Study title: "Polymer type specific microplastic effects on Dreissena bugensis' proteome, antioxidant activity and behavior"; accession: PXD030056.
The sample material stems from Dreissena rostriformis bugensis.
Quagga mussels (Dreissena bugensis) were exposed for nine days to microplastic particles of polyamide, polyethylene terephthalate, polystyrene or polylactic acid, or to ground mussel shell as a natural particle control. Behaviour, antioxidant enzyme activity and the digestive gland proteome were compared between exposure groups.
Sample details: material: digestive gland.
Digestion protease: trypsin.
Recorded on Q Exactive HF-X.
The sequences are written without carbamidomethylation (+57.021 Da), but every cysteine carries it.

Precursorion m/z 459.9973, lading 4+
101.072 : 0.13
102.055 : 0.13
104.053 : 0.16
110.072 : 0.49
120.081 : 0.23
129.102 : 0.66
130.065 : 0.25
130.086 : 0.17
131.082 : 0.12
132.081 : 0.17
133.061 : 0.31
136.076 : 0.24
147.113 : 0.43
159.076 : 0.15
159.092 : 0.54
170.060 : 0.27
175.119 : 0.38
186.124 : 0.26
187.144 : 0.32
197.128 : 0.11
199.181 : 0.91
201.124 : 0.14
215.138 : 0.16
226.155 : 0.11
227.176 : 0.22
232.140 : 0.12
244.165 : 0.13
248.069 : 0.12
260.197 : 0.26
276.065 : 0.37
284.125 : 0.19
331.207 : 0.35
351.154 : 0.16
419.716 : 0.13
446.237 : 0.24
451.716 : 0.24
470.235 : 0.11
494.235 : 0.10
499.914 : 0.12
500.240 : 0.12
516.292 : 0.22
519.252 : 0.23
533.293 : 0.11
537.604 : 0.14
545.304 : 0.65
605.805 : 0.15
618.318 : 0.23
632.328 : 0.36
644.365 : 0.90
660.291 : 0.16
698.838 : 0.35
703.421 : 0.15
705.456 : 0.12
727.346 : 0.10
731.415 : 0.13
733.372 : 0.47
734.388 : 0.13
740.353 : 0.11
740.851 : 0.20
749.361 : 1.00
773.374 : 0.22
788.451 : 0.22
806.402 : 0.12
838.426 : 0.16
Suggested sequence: LIITADRTDGHQNNLR (very likely, 90%)
Formula: C76H129N27O26 | Monoisotopic mass: 1835.9602 Da | Precursor mass error: -0.1 ppm | Share of listed intensity explained: 29% | Bond coverage: 7 of 15 | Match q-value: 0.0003 | Protein: Importin N-terminal domain-containing protein (DPMN_172139, A0A9D4IFS8) | Neutral mass: 1835.960 Da | Order not fixed by the main ion series: A5-D6, R7-D9, G10-Q12, N13-L15
Assignments: 101.072: immonium Q, 110.072: immonium H, 175.119: y1+, 199.181: a2+, 227.176: b2+, 419.716: y7++, 470.235: int QNNL, 499.914: y13+++, 516.292: y4+, 537.604: y14+++, 605.805: y10++, 698.838: y12++, 740.353: y13-H2O++, 740.851: y13-NH3++, 749.361: y13++, 838.426: y7+